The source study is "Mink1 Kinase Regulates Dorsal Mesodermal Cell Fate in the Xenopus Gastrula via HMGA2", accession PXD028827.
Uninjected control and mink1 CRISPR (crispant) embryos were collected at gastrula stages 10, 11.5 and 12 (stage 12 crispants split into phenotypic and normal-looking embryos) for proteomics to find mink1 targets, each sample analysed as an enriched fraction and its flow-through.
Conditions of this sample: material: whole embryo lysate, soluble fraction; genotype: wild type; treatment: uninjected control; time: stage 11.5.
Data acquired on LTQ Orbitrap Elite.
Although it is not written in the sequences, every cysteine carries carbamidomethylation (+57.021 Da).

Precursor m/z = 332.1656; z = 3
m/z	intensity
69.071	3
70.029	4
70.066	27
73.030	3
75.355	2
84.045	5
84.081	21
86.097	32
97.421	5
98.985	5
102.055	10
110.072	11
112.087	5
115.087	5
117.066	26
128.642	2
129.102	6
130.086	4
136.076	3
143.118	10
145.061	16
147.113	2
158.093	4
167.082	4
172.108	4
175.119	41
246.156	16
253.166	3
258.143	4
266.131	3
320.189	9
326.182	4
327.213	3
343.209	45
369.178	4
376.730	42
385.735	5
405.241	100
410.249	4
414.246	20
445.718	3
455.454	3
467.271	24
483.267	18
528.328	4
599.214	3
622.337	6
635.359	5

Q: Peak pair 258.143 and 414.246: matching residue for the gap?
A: The residue mass of arginine (R) is 156.101, which matches the gap of 156.103.

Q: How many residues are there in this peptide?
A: 9 amino acid residues.

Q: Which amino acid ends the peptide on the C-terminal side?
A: R (arginine).

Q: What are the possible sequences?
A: SGIRGT[Phospho]PAR, firm, 99%

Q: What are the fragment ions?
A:
| m/z | ion |
|---|---|
| 70.066 | imm. P |
| 86.097 | imm. L/I |
| 112.087 | imm. R-NH3 |
| 117.066 | a2 |
| 145.061 | b2 |
| 158.093 | y1-NH3 |
| 172.108 | y3(2+) |
| 175.119 | y1 |
| 246.156 | y2 |
| 258.143 | b3 |
| 320.189 | y6-H3PO4(2+) |
| 326.182 | y3-NH3 |
| 327.213 | internal-GIR |
| 343.209 | y3 |
| 369.178 | y6(2+) |
| 376.730 | y7-H3PO4(2+) |
| 405.241 | y8-H3PO4(2+) |
| 414.246 | b4 |
| 445.718 | y8-NH3(2+) |
| 483.267 | y5-H3PO4 |

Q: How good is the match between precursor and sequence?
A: Error -0.7 ppm vs. calculated m/z 332.1658.

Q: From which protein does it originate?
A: DNA replication licensing factor mcm4 (mcm4, Q6GL41), residues 105 to 113.

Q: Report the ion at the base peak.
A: That's y8-H3PO4(2+) at m/z 405.241, in other words the last 8 residues (GIRGTPAR), charge 2+ after loss of phosphoric acid.

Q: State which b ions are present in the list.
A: b2, b3 and b4.